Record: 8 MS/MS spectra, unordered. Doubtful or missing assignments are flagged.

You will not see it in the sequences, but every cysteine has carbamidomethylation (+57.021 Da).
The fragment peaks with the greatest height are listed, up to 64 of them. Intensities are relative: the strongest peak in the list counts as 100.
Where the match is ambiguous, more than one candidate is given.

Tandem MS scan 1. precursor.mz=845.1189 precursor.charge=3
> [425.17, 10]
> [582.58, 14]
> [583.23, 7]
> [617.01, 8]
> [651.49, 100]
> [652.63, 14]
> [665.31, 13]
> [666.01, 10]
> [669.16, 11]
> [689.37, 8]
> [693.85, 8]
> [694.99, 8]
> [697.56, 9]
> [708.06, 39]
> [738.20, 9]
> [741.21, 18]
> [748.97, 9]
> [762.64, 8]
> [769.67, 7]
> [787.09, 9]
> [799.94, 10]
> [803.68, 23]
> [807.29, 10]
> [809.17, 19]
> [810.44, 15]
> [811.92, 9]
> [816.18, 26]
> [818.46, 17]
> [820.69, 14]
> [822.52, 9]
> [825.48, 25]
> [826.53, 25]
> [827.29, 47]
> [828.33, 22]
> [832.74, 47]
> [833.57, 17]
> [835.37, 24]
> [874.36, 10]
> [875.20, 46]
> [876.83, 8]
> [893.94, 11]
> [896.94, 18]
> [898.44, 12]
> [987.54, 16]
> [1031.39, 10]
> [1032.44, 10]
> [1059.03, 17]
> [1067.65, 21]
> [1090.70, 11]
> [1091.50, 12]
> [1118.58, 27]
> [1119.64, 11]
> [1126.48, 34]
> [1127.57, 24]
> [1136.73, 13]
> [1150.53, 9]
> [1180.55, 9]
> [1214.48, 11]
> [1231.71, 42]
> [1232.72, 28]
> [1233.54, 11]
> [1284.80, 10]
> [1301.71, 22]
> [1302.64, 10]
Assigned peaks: 1301.71: y11, 651.49: y11++, 708.06: y12++ +L, 893.94: y16++, 1031.39: y18++ +YL, 1136.73: y20++ +PI, 1118.58: b10, 1231.71: b11 +L, 987.54: b9-H2O, 1090.70: y9 or a10, 1119.64: b10 13C, 1232.72: b11 13C, 1302.64: y11 13C
Assignment: FLPIYLSNGILPNDPFEVLDQK selected as M+1, probability 0.75

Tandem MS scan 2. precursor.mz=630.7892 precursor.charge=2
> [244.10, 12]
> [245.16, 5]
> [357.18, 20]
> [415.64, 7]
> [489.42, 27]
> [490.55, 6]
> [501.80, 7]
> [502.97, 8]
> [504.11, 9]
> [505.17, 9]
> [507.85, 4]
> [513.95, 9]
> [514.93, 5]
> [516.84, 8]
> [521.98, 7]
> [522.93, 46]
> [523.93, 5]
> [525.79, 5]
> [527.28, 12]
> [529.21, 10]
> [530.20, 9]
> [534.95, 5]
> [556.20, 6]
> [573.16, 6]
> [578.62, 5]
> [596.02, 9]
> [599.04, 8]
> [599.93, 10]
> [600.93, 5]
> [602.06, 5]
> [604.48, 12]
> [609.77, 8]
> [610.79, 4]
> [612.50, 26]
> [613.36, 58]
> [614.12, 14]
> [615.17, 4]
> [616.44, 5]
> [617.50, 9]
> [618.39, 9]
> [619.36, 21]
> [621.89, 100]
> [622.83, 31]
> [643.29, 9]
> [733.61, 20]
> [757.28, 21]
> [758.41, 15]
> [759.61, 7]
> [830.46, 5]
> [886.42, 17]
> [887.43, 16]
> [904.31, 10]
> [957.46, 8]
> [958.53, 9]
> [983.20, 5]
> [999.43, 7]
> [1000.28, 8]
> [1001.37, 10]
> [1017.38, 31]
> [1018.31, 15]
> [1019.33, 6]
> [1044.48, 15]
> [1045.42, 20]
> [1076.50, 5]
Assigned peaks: 244.10: y2 +PK, 357.18: y3 +L, 529.21: y5 +GD, 643.29: y6 +N, 757.28: y7 +N, 886.42: y8 +E, 957.46: y9 +A, 1044.48: y10 +S, 522.93: y10++, 573.16: y11++ +T, 504.11: b5, 904.31: b9, 1017.38: b10 +L, 999.43: b10-H2O, 1000.28: b10-NH3, 621.89: p-H2O++, 1018.31: b10 13C
Assignment: DTSAENNGDLPK, probability 0.99
Backbone bonds with an ion: 9 of 11; Protein match: Endoplasmin homolog (KP509_32G055000, A0A8T2QTH4); Protein's organism: Ceratopteris richardii

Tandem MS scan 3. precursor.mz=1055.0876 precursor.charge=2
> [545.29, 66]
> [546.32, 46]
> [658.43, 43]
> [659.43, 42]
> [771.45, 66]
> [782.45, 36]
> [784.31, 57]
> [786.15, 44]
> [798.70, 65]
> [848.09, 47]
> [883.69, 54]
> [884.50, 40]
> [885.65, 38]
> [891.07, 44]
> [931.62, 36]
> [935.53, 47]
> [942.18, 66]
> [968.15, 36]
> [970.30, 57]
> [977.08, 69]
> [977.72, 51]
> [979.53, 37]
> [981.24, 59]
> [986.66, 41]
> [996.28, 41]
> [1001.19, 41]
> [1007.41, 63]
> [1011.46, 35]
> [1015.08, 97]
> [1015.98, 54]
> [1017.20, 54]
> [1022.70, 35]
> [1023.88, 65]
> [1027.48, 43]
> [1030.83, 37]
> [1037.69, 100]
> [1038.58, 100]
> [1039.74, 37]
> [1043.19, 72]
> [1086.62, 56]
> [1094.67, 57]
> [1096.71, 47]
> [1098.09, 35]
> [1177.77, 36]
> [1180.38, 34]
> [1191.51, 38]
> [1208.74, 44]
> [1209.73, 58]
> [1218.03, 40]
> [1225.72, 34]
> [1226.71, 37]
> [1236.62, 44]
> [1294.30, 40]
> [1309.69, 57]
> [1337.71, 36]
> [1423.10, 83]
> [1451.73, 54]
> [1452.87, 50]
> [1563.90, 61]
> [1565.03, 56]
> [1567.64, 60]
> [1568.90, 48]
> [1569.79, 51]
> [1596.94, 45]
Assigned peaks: 545.29: y6, 658.43: y7 +I, 771.45: y8 +L, 1094.67: y11 +PLL, 1208.74: y12 +N, 1309.69: y13 +T, 1451.73: y15 +AA, 1337.71: b13, 1563.90: b15 +LI, 1452.87: y15 13C, 1565.03: b15 13C
Assignment: AVNMIQAATNPLLLIGAGANR selected as M+1, probability 0.90
Backbone bonds with an ion: 7 of 20; Protein match: NADP-dependent glyceraldehyde-3-phosphate dehydrogenase (KP509_04G012500, A0A8T2UXD0); Protein's organism: Ceratopteris richardii

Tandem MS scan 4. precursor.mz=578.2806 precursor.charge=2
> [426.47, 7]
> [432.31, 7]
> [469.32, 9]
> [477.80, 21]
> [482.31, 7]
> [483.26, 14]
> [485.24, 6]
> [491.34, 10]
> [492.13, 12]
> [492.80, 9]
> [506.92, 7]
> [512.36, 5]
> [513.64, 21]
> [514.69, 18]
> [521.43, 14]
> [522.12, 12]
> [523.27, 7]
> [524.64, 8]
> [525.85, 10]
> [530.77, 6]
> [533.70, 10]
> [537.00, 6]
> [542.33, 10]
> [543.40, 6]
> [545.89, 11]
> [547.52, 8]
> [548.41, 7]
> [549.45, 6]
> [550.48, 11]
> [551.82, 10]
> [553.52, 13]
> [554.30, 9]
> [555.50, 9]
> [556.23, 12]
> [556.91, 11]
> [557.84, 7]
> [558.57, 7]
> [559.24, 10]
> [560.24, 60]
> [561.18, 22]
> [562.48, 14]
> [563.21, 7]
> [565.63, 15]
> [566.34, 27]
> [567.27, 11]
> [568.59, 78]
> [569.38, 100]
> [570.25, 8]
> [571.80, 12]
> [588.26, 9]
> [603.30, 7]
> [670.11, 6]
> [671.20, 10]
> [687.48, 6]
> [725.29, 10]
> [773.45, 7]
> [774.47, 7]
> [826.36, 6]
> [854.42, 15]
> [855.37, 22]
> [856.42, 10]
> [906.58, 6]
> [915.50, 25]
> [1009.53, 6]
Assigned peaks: 854.42: y7, 485.24: b5, 568.59: p-H2O++
Assignment: TAQALM[Oxidation]DFNK selected as M+1, probability 0.30

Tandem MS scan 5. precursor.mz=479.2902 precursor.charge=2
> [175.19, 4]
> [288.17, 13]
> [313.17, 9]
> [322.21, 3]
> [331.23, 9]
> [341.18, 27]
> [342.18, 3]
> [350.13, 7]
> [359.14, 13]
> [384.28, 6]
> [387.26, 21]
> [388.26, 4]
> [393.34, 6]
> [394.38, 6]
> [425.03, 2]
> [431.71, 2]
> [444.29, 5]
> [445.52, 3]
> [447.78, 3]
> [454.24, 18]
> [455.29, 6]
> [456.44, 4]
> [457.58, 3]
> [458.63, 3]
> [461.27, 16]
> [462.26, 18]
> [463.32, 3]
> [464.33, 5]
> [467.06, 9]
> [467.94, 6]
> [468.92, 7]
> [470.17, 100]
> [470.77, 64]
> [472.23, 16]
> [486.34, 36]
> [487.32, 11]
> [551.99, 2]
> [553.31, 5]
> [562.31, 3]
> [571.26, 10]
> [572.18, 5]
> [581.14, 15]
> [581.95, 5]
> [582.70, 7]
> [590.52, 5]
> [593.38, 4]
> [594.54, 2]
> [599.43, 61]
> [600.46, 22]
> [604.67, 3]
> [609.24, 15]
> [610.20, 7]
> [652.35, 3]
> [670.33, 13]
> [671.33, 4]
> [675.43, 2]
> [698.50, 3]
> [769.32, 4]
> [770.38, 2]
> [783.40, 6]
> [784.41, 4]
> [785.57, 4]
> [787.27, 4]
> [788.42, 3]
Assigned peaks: 175.19: y1 +R, 288.17: y2 +I, 387.26: y3 +V, 486.34: y4 +V, 599.43: y5 +L, 698.50: y6 +V, 359.14: b4, 472.23: b5 +L, 571.26: b6 +V, 670.33: b7 +V, 783.40: b8 +I, 341.18: b4-H2O, 454.24: b5-H2O, 553.31: b6-H2O, 652.35: b7-H2O, 470.17: p-H2O++, 388.26: y3 13C, 455.29: b5-H2O 13C, 487.32: y4 13C, 600.46: y5 13C, 671.33: b7 13C, 784.41: b8 13C
Assignment: GDSVLVVIR, probability 0.99
Backbone bonds with an ion: 6 of 8; Protein match: SnoaL-like domain-containing protein (KP509_39G016200, A0A8T2PZ34); Protein's organism: Ceratopteris richardii

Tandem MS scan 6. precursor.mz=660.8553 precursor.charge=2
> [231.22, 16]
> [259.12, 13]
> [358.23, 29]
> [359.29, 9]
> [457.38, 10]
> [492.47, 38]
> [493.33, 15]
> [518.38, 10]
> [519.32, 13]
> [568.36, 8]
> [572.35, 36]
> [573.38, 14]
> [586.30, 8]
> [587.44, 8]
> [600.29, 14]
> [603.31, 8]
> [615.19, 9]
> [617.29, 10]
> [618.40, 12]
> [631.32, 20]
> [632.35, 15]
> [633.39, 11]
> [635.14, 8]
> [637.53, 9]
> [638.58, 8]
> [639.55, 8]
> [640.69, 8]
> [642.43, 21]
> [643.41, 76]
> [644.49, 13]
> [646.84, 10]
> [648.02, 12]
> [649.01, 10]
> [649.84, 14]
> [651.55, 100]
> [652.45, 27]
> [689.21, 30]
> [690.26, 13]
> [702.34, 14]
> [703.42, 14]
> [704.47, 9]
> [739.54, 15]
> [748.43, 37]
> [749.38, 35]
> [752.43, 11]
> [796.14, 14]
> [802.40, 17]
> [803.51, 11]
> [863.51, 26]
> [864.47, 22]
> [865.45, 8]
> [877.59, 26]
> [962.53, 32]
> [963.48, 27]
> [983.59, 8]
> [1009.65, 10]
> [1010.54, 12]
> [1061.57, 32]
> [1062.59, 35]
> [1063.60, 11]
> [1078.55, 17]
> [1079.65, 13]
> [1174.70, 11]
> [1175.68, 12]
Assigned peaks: 519.32: y4, 632.35: y5 +L, 689.21: y6 +G, 802.40: y7 +L, 1078.55: y9 +YL, 518.38: b4, 631.32: b5 +L, 1061.57: y9-NH3, 603.31: a5, 651.55: p-H2O++, 690.26: y6 13C, 1079.65: y9 13C
Assignment: LQYLLGLDNDR selected as M+1, probability 0.98
Backbone bonds with an ion: 5 of 10; Protein match: Uncharacterized protein (KP509_02G017700, A0A8T2V3P0); Protein's organism: Ceratopteris richardii

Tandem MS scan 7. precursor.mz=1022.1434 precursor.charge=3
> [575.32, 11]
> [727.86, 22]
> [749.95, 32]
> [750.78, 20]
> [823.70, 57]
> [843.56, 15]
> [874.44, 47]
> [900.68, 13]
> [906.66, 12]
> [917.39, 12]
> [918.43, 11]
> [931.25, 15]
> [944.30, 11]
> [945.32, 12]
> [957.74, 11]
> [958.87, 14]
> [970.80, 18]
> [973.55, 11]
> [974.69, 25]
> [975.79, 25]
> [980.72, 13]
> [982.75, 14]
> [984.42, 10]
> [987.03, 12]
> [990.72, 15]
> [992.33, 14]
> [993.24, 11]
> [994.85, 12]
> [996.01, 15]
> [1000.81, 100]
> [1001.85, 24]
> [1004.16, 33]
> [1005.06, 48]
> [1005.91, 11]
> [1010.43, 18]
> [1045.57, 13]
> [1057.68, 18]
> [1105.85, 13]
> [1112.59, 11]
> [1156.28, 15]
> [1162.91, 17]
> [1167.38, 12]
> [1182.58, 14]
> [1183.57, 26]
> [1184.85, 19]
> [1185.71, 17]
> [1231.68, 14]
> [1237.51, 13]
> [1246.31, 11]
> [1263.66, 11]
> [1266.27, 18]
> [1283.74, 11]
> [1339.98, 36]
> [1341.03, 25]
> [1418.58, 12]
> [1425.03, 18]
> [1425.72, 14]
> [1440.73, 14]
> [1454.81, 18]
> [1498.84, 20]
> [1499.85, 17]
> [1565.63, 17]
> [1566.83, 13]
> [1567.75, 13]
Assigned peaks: 575.32: y5, 917.39: y8 +ENV, 1045.57: y9 +Q, 1498.84: y13, 749.95: y13++, 823.70: y14++ +F, 1105.85: y20++, 1156.28: y21++ +T, 1184.85: y22++ +G, 1266.27: y23++ +Y, 1339.98: y24++ +M[Oxidation], 1425.03: y26++ +GL, 1418.58: b14, 1565.63: b15 +F, 1000.81: b19-H2O++, 1010.43: b19++ or y18-H2O++, 1499.85: y13 13C, 1566.83: b15 13C
Assignment: NTGLM[Oxidation]YGTGDHVGVFPENLQENVEEAAR selected as M+1, probability 0.90
Backbone bonds with an ion: 11 of 27; Protein match: NADPH--cytochrome P450 reductase (KP509_14G071500, A0A8T2T936); Protein's organism: Ceratopteris richardii

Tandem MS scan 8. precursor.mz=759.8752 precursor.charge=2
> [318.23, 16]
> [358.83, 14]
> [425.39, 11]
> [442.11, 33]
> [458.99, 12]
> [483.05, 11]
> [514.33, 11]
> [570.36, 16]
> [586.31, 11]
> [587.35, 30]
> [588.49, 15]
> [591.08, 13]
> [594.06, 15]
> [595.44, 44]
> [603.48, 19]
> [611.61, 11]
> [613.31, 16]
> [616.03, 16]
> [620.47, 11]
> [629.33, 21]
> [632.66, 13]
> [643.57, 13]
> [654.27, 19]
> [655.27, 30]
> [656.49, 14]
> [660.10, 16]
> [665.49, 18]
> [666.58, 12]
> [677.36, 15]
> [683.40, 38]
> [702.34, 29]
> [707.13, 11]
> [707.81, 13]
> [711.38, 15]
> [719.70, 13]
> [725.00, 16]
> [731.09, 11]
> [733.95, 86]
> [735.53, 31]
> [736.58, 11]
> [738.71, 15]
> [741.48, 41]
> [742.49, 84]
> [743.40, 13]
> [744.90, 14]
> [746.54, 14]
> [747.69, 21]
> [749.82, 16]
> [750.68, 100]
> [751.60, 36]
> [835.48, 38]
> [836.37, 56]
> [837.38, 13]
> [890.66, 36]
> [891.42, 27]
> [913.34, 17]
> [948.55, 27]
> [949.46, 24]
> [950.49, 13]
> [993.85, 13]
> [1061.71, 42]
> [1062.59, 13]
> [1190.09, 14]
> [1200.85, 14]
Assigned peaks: 318.23: y3 +GNK, 620.47: y6 +CAA, 677.36: y7 +G, 835.48: y9 +TG, 948.55: y10 +L, 1061.71: y11 +L, 595.44: y12++ +Q, 570.36: b6, 683.40: b7 +L, 665.49: b7-H2O, 750.68: p-H2O++, 1062.59: y11 13C
Assignment: AEGAQLLTGGCAAGNK selected as M+1, probability 0.99
Backbone bonds with an ion: 7 of 15; Protein match: Aldehyde dehydrogenase domain-containing protein (KP509_24G037400, A0A8T2RTV5); Protein's organism: Ceratopteris richardii

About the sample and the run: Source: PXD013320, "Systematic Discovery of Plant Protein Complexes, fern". The sample under study is from Ceratopteris richardii. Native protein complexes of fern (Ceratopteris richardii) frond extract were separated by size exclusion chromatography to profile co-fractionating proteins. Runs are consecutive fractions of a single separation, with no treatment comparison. Digestion enzyme: trypsin. Instrument used: Orbitrap Fusion. Fragment tolerance: 0.5 m/z.